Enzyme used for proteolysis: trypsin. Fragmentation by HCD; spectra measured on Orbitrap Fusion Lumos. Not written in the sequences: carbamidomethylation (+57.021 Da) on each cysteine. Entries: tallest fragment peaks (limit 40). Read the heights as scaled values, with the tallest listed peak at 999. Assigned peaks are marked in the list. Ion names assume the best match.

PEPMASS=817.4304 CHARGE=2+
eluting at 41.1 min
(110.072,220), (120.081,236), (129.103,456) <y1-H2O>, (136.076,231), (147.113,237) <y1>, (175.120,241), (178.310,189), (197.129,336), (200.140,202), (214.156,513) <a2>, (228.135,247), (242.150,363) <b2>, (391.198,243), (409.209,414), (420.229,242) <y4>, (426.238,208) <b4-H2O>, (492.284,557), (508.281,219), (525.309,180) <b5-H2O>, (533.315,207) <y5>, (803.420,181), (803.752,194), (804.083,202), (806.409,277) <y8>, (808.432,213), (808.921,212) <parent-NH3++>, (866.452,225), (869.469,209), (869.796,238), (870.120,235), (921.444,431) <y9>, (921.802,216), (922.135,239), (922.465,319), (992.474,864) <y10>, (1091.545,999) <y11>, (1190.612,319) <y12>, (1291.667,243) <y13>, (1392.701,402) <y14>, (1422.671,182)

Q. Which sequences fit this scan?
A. QLTTVVADTGDIAAMK (prob. 0.98)

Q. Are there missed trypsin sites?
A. No missed sites.

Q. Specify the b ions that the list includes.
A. b2.

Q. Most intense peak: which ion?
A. The peak at m/z 1091.545 belongs to y11, i.e. the last 11 residues (VADTGDIAAMK), charge 1+.